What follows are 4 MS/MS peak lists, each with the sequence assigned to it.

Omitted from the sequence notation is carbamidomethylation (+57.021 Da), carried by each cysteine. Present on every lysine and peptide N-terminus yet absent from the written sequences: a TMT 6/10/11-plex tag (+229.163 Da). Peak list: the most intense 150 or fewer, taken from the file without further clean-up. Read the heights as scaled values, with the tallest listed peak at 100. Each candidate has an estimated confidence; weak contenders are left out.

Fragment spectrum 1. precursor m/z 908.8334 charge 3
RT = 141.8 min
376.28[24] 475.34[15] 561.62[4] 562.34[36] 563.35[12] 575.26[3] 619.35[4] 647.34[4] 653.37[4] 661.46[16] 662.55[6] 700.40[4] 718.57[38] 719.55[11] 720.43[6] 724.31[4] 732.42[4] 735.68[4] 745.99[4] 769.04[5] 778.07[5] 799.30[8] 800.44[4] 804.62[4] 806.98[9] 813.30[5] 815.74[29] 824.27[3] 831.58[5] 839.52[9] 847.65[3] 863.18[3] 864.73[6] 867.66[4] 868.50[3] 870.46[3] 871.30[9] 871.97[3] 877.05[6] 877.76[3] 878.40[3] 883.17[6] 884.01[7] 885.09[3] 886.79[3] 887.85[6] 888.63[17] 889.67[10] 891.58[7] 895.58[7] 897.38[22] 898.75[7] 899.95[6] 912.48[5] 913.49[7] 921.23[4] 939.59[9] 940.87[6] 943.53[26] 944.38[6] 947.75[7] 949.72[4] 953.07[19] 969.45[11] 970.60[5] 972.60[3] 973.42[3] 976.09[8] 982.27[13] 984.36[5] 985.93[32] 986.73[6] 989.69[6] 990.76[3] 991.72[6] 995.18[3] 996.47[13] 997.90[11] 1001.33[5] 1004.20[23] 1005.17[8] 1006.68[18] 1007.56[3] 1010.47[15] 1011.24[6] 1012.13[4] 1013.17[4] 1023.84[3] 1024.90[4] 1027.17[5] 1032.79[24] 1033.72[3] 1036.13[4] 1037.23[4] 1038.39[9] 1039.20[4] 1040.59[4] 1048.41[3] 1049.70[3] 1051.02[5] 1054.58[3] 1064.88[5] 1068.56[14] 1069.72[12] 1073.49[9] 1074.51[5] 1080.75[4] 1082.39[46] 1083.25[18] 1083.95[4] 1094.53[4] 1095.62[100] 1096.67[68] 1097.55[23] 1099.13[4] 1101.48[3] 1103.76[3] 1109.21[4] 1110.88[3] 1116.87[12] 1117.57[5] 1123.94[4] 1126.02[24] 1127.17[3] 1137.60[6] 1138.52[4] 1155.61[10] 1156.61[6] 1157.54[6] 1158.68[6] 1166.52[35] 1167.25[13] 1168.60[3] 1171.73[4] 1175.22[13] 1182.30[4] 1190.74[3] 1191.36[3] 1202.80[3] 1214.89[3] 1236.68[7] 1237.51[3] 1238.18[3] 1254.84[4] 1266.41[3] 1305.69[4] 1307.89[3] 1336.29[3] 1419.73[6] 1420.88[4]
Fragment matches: 376.28: y(1) +K, 475.34: y(2) +V, 562.34: y(3) +S, 661.46: y(4) +V, 718.57: y(5) +G, 831.58: y(6) +L, 888.63: y(7) +G, 1103.76: y(10) +GSA, 1190.74: y(11) +S, 815.74: y(15)++, 619.35: b(3) +EFL, 996.47: b(6) +TFE, 1095.62: b(7) +V, 1004.20: b(17)++, 1032.79: b(18)++ +G, 1082.39: b(19)++ +V, 1126.02: b(20)++ +S, 839.52: a(5), 563.35: y(3) 13C, 662.55: y(4) 13C, 719.55: y(5) 13C, 889.67: y(7) 13C, 1096.67: b(7) 13C
Interpretation: EFLTFEVPLNDSGSAGLGVSVK
Confidence: firm, 99%
Could also be: none
Taxon: Homo sapiens
Neutral mass: 2723.478 Da

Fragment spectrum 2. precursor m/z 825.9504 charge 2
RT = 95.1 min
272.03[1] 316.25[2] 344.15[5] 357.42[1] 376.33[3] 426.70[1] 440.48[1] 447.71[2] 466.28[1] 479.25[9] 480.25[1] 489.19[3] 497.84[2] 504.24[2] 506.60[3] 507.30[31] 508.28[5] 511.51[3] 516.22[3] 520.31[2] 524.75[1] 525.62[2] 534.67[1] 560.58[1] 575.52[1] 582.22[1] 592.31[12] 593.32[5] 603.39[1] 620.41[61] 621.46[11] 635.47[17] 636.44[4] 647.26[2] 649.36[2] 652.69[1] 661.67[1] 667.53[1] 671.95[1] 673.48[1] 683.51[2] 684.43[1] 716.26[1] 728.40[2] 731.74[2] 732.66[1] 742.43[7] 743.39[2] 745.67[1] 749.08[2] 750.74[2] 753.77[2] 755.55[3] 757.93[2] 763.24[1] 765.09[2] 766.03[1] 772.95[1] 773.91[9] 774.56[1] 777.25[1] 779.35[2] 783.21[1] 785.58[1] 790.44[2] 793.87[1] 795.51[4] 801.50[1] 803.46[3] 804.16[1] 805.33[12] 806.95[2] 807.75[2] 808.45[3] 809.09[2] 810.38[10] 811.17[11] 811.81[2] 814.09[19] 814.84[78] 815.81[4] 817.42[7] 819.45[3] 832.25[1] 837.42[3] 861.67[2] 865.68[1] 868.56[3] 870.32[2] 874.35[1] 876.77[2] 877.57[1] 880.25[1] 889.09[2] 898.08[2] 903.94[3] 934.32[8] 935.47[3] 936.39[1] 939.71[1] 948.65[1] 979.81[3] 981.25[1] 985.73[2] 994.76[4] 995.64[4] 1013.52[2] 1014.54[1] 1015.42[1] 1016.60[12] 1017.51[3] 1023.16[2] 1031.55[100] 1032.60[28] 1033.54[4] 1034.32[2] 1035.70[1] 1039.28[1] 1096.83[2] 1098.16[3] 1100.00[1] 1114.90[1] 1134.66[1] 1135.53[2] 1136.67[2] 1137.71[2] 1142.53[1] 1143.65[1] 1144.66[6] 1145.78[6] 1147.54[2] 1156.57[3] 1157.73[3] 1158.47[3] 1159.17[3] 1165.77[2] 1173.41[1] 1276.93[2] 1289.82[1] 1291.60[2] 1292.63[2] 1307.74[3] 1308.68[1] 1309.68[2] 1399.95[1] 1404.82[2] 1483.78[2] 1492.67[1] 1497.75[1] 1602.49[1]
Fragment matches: 376.33: y(1) +K, 635.47: y(3) +MQ, 837.42: y(5) +SD, 1031.55: y(7) +PP, 1144.66: y(8) +I, 1307.74: y(9) +Y, 344.15: b(1) +N, 507.30: b(2) +Y, 620.41: b(3) +I, 814.84: b(5) +PP, 1016.60: b(7) +SD, 1147.54: b(8) +M, 819.45: y(5)-H2O, 489.19: b(2)-H2O, 479.25: a(2), 592.31: a(3), 508.28: b(2) 13C, 621.46: b(3) 13C, 636.44: y(3) 13C, 815.81: b(5) 13C, 1017.51: b(7) 13C, 1032.60: y(7) 13C, 1308.68: y(9) 13C
Interpretation: NYIPPSDMQK
Confidence: firm, 99%
Could also be: none
Taxon: Homo sapiens
Neutral mass: 1649.886 Da

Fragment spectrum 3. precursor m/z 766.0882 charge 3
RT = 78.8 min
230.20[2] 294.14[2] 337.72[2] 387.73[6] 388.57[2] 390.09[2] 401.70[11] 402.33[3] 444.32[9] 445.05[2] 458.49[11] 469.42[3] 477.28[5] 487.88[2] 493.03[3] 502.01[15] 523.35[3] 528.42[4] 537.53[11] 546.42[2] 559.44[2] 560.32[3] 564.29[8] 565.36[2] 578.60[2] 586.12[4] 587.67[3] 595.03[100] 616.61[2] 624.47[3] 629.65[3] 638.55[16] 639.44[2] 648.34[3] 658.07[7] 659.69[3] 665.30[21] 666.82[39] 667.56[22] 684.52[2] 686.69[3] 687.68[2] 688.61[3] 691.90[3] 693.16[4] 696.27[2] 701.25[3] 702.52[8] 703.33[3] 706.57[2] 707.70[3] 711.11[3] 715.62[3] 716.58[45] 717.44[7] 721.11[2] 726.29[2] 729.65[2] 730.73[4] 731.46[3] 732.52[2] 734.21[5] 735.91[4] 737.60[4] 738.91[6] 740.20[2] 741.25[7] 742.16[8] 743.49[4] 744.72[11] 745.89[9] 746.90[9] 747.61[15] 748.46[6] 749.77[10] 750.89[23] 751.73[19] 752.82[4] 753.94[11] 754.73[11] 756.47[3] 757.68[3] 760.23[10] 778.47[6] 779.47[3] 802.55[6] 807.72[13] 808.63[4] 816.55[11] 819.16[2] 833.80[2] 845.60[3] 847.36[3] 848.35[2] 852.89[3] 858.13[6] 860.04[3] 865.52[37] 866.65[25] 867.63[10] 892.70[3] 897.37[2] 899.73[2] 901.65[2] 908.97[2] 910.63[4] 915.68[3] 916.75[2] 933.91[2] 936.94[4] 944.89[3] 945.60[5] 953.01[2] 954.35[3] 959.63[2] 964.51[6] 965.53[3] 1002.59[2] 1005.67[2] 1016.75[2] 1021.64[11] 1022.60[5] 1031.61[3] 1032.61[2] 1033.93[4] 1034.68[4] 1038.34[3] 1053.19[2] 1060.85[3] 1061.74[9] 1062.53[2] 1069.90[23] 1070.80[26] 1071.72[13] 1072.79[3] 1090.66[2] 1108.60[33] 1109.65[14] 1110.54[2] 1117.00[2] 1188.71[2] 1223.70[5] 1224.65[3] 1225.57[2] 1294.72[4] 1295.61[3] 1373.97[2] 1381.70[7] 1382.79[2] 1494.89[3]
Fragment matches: 477.28: y(4), 564.29: y(5) +S, 665.30: y(6) +T, 778.47: y(7) +L, 865.52: y(8) +S, 964.51: y(9) +V, 1021.64: y(10) +G, 1108.60: y(11) +S, 1223.70: y(12) +D, 1294.72: y(13) +A, 1381.70: y(14) +S, 1494.89: y(15) +I, 802.55: b(3) +KSQ, 401.70: b(3)++, 915.68: b(4) +I, 458.49: b(4)++, 1002.59: b(5) +S, 502.01: b(5)++, 537.53: b(6)++ +A, 1188.71: b(7) +D, 595.03: b(7)++, 638.55: b(8)++ +S, 666.82: b(9)++ +G, 716.58: b(10)++ +V, 816.55: b(12)++ +SL, 1061.74: b(17)++, 750.89: b(11)-H2O++, 807.72: b(12)-H2O++, 559.44: a(1), 565.36: y(5) 13C, 779.47: y(7) 13C, 866.65: y(8) 13C, 916.75: b(4) 13C, 965.53: y(9) 13C, 1022.60: y(10) 13C, 1109.65: y(11) 13C, 1224.65: y(12) 13C, 1295.61: y(13) 13C, 1382.79: y(14) 13C
Interpretation: KSQISADSGVSLTSSSQR
Confidence: firm, 99%
Could also be: none
Taxon: Homo sapiens
Neutral mass: 2295.243 Da

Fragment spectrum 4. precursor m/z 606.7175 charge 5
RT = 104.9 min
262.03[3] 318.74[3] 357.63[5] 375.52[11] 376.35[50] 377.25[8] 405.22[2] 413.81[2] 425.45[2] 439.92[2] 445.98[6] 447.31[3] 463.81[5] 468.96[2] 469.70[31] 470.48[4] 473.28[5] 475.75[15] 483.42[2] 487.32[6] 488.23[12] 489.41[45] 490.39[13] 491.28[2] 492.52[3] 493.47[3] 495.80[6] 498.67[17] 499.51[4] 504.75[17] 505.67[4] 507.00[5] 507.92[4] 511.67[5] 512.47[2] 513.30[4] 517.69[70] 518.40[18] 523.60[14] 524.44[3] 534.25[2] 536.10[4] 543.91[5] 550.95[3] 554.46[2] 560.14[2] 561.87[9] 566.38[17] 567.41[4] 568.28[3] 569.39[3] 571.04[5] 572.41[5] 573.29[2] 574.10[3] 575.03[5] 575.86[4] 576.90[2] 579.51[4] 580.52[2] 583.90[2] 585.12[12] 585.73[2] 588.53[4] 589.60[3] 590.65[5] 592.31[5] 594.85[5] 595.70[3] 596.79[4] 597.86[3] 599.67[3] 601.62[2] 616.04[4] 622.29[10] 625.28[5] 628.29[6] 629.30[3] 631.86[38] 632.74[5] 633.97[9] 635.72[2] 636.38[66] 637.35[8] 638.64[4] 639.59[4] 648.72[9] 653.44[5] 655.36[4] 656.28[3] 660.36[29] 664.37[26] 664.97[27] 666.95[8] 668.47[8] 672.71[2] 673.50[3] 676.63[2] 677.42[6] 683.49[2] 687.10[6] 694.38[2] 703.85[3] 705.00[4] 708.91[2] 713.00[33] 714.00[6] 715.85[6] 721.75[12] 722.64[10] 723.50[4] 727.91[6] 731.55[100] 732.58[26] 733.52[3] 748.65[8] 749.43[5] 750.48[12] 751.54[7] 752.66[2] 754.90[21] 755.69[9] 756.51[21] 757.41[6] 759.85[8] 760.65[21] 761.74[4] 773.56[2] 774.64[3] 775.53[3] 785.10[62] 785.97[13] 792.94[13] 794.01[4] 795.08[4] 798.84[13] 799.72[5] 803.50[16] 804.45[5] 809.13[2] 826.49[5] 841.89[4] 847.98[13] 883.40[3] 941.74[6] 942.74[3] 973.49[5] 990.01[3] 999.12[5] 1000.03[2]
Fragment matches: 376.35: y(1) +K, 489.41: y(2) +L, 636.38: y(3) +F, 750.48: y(4) +N, 517.69: y(7)++ +PSV, 731.55: y(11)++, 803.50: y(13)++ +SG, 487.32: b(3) +AGE, 633.97: b(11)++, 713.00: b(13)++ +SA, 756.51: b(14)++ +S, 785.10: b(15)++ +G, 377.25: y(1) 13C, 490.39: y(2) 13C, 637.35: y(3) 13C, 751.54: y(4) 13C
Interpretation: AGEARPGPTAESASGPSEDPSVNFLK
Confidence: firm, 99%
Could also be: none
Taxon: Homo sapiens
Neutral mass: 3028.551 Da

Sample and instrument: organism=Homo sapiens. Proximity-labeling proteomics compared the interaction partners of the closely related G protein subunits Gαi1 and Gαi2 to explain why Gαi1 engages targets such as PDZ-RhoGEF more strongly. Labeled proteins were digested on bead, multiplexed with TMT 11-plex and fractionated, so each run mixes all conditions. Protein cleavage by trypsin. The measurements used Orbitrap Fusion as the mass spectrometer and CID for fragmentation. Fragments were measured at unit resolution, so match them within 0.5 m/z.